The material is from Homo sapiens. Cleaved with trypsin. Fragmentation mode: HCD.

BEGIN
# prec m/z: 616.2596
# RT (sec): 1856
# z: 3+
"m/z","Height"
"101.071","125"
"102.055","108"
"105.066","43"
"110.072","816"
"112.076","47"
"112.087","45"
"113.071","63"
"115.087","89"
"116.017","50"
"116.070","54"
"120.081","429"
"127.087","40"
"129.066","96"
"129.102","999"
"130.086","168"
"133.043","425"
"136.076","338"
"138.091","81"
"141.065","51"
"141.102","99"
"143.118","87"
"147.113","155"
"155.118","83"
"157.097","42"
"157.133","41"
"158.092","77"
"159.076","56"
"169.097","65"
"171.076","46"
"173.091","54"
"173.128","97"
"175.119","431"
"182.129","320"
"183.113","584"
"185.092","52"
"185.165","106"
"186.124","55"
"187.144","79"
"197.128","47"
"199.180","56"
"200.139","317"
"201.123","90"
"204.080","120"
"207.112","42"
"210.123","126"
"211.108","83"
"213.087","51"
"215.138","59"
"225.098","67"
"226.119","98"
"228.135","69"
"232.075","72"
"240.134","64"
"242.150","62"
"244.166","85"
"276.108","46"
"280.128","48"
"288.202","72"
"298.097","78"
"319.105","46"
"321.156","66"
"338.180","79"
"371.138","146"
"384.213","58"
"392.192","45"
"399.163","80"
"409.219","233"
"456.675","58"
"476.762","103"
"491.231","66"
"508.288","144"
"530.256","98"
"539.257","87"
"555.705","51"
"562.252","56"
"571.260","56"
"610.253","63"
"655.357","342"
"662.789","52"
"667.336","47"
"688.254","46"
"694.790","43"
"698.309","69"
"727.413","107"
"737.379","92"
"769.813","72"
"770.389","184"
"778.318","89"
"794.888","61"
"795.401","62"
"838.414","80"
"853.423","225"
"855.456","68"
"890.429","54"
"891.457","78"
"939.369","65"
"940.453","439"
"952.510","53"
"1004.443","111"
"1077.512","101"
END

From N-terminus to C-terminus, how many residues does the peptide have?
Residues: 15.

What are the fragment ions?
101.071: a1 | 110.072: imm. H | 112.087: imm. R-NH3 | 120.081: imm. F | 133.043: imm. C(cam) | 136.076: imm. Y | 158.092: y1-NH3 | 175.119: y1 | 200.139: a2 | 210.123: b2-H2O | 211.108: b2-NH3 | 228.135: b2 | 319.105: int(C[Carbamidomethyl]AS) | 321.156: y2-NH3 | 338.180: y2 | 371.138: b3-NH3 | 392.192: y3-NH3 | 409.219: y3 | 456.675: b8-H2O++ | 508.288: y4 | 539.257: y9-CH4SO++ | 562.252: y9-H2O++ | 571.260: y9++ | 610.253: parent-H2O+++ | 655.357: y5 | 662.789: y11-CH4SO++ | 688.254: b6-H2O | 694.790: y11++ | 770.389: y6 | 853.423: y7-CH4SO | 940.453: y8-CH4SO | 1004.443: y8 | 1077.512: y9-CH4SO

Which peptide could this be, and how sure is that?
QVC[Carbamidomethyl]ASC[Carbamidomethyl]HSM[Oxidation]DFVAYR
Est. probability: 99%

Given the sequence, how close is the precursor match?
We calculate m/z 616.2605, so the error is -1.5 ppm.

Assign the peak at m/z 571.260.
m/z 571.260 corresponds to y9++, i.e. the last 9 residues (HSMDFVAYR), charge 2+.